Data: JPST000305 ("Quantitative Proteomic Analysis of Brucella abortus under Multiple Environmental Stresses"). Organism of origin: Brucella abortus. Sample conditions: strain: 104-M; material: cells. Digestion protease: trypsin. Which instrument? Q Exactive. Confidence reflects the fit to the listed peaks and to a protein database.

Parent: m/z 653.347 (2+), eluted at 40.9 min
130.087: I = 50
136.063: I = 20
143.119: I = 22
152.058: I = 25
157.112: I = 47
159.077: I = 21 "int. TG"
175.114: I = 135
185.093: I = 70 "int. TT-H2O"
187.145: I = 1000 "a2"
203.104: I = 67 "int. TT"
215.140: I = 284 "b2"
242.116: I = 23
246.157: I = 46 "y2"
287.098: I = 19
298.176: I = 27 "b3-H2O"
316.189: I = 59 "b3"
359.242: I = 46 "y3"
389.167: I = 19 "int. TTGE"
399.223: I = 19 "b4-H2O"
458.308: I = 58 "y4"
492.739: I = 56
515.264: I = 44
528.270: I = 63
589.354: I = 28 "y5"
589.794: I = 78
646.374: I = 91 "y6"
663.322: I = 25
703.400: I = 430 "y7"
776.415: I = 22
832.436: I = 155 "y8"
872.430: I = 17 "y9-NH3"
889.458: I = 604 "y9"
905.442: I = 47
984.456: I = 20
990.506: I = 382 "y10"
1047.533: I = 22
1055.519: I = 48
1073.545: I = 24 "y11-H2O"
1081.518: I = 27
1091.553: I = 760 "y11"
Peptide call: TITTGEGGMVLAR
Confidence: firm, 99%
Runners-up: none in contention
Formula: C54H96N16O19S
Matched intensity: 84%
Bonds covered: 10 of 12
Source protein: GDP-perosamine synthase (BruAb1_0544, Q57EK4)
Residues: 183-195
Measured neutral mass: 1304.679 Da
Stretches of unproven order: T1-I2, A12-R13